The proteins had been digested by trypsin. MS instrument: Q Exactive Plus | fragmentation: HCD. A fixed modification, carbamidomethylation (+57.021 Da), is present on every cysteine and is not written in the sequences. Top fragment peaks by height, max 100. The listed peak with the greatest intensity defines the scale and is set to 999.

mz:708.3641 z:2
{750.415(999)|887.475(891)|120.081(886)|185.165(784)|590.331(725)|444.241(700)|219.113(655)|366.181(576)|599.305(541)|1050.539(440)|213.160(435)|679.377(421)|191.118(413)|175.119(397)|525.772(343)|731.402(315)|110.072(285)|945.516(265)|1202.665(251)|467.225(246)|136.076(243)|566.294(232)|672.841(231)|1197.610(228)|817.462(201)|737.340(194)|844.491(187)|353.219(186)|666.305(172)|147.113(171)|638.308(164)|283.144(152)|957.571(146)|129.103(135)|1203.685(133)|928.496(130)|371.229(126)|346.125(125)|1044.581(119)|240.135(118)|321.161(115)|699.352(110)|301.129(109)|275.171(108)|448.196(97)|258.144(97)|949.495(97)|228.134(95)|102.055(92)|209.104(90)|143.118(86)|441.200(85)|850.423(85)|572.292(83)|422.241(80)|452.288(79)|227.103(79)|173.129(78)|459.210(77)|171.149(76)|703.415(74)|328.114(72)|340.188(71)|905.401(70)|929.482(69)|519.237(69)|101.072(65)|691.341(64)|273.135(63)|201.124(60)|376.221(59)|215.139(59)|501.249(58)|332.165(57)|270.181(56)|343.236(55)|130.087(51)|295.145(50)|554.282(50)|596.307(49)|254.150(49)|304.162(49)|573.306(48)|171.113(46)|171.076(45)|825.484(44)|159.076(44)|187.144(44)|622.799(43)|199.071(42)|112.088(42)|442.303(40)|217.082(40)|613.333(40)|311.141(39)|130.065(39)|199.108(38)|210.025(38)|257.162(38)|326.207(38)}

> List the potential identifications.
AFFYHALVYER (90%)

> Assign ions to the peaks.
{"imm. E": 102.055, "imm. H": 110.072, "imm. R-NH3": 112.088, "imm. F": 120.081, "imm. Y": 136.076, "y1": 175.119, "a2": 191.118, "internal-HA": 209.104, "b2": 219.113, "internal-YH-CO": 273.135, "internal-FY-CO": 283.144, "internal-FF": 295.145, "internal-YH": 301.129, "y2": 304.162, "internal-FY": 311.141, "b3": 366.181, "internal-LVY": 376.221, "y7²⁺": 444.241, "internal-FYH": 448.196, "y3": 467.225, "internal-FYHA": 519.237, "y8²⁺": 525.772, "y4": 566.294, "y9²⁺": 599.305, "a5": 638.308, "b5": 666.305, "y10²⁺": 672.841, "y5": 679.377, "parent-H2O²⁺": 699.352, "b6": 737.340, "y6": 750.415, "b7": 850.423, "y7": 887.475, "b8": 949.495, "y8": 1050.539, "y9": 1197.610}
Likely co-fragmented peptide: VLGTVQNIPAFQK (2+, m/z 707.91): y1 147.113, b2 213.160, b3 270.181, y2 275.171, b4 371.229, y3 422.241, y5 590.331, y6 703.415, y7 817.462, b8 825.484, y8 945.516, y9 1044.581